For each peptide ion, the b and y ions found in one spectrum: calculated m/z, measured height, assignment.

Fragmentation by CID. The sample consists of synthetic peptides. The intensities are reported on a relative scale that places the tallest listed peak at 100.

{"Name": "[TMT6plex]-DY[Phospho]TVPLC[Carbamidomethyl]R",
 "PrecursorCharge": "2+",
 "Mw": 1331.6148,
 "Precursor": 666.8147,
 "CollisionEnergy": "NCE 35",
 "peakList": [[273.147,2,"y4++"],[335.150,13,"y2+"],[345.197,16,"b1+"],[448.234,3,"y3+"],[545.286,100,"y4+"],[588.227,13,"b2+"],[644.355,15,"y5+"],[689.274,15,"b3+"],[745.403,14,"y6+"],[788.343,87,"b4+"],[885.396,2,"b5+"],[988.432,19,"y7+"],[998.480,25,"b6+"],[1158.510,12,"b7+"]]}

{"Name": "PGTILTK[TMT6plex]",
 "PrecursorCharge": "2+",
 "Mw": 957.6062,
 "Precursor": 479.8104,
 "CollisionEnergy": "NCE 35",
 "peakList": [[155.081,4,"b2+"],[256.129,16,"b3+"],[352.249,8,"y4++"],[369.213,37,"b4+"],[376.276,57,"y1+"],[431.284,2,"y6++"],[477.323,4,"y2+"],[583.345,16,"b6+"],[590.407,100,"y3+"],[703.492,20,"y4+"],[804.539,8,"y5+"],[861.561,2,"y6+"]]}

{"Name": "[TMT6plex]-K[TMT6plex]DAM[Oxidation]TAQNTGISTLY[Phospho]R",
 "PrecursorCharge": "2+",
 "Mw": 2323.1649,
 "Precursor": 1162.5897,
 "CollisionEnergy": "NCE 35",
 "peakList": [[418.149,3,"y2+"],[531.233,8,"y3+"],[587.428,12,"b1+"],[632.280,3,"y4+"],[702.455,85,"b2+"],[719.312,12,"y5+"],[746.895,1,"b10++"],[773.492,7,"b3+"],[811.866,1,"y14++"],[832.396,3,"y6+"],[889.418,11,"y7+"],[897.477,1,"b13++"],[920.528,5,"b4+"],[954.019,2,"b14++"],[990.466,9,"y8+"],[1021.575,12,"b5+"],[1075.534,8,"b15++"],[1092.612,11,"b6+"],[1104.509,100,"y9+"],[1220.671,6,"b7+"],[1303.604,13,"y11+"],[1334.714,6,"b8+"],[1404.652,7,"y12+"],[1435.762,4,"b9+"],[1492.783,2,"b10+"],[1551.687,3,"y13+"],[1605.867,16,"b11+"],[1622.724,34,"y14+"],[1692.899,2,"b12+"],[1737.751,6,"y15+"],[1793.947,8,"b13+"],[1907.031,2,"b14+"]]}

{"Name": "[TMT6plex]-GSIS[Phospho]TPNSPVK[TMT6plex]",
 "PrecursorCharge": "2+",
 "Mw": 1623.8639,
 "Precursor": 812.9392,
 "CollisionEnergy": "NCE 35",
 "peakList": [[374.224,3,"b2+"],[376.276,25,"y1+"],[475.344,11,"y2+"],[487.308,9,"b3+"],[569.789,1,"y8++"],[572.397,11,"y3+"],[626.331,5,"y9++"],[654.306,1,"b4+"],[659.429,7,"y4+"],[669.847,2,"y10++"],[755.354,100,"b5+"],[773.472,19,"y5+"],[852.407,3,"b6+"],[870.525,34,"y6+"],[966.450,2,"b7+"],[971.572,22,"y7+"],[1053.482,2,"b8+"],[1138.571,4,"y8+"],[1150.534,17,"b9+"],[1249.603,12,"b10+"],[1251.655,1,"y9+"],[1338.687,1,"y10+"]]}

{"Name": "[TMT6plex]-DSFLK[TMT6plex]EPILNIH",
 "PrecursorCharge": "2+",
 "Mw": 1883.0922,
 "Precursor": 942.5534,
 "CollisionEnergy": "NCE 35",
 "peakList": [[345.197,7,"b1+"],[383.204,3,"y3+"],[432.229,1,"b2+"],[496.288,4,"y4+"],[579.298,3,"b3+"],[589.845,10,"b6++"],[638.371,5,"b7++"],[692.382,6,"b4+"],[694.913,18,"b8++"],[706.425,12,"y6+"],[751.455,16,"b9++"],[770.458,8,"y11++"],[808.477,100,"b10++"],[835.467,13,"y7+"],[865.019,92,"b11++"],[1049.640,11,"b5+"],[1178.682,27,"b6+"],[1192.725,5,"y8+"],[1275.735,2,"b7+"],[1305.809,3,"y9+"],[1388.819,9,"b8+"],[1452.878,1,"y10+"],[1501.903,6,"b9+"],[1539.910,5,"y11+"],[1615.946,5,"b10+"],[1729.030,9,"b11+"]]}

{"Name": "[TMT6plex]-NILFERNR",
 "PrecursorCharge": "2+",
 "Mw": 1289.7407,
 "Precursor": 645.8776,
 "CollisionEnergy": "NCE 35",
 "peakList": [[289.162,19,"y2+"],[344.213,31,"b1+"],[445.263,44,"y3+"],[457.297,41,"b2+"],[501.800,28,"b6++"],[558.822,100,"b7++"],[570.381,34,"b3+"],[574.306,16,"y4+"],[717.450,28,"b4+"],[721.374,16,"y5+"],[834.458,19,"y6+"],[846.492,100,"b5+"],[947.542,12,"y7+"],[1002.593,12,"b6+"],[1116.636,41,"b7+"]]}

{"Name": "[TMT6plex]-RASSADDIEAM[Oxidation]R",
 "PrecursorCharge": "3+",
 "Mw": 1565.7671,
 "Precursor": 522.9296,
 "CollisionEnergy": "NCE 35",
 "peakList": [[393.191,13,"y3+"],[409.222,67,"b6++"],[466.735,100,"b7++"],[587.799,33,"b9++"],[623.317,7,"b10++"],[635.318,20,"y5+"],[696.835,13,"b11++"],[750.345,13,"y6+"]]}